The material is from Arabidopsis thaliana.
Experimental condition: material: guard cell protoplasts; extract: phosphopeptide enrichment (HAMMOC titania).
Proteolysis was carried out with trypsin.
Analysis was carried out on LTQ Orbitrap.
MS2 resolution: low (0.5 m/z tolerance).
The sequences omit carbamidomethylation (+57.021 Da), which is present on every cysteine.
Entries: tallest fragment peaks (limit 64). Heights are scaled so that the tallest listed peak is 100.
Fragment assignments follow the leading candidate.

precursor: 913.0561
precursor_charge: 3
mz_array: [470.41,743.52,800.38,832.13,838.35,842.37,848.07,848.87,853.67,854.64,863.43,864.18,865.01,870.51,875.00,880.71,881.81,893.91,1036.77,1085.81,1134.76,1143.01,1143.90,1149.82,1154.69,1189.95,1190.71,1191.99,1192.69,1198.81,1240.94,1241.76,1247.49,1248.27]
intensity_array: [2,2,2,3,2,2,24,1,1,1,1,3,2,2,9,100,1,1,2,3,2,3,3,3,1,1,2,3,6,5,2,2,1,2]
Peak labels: 1240.94 y20^2, 1134.76 b18^2, 743.52 y12-98^2, 1191.99 y20-98^2, 1085.81 b18-98^2, 1198.81 b20-98^2, 880.71 p-98^3
Top hit: KQPEEENGELS[Phospho]ES[Phospho]EKDYDLLPK (highly likely, 85%)
Chemical formula: C110H175N27O50P2
Mass error: +0.3 ppm
Matched intensity: 59%
Measured neutral mass: 2736.146 Da
Order not shown by the fragments: K1-Q2, P3-D18, L19-K22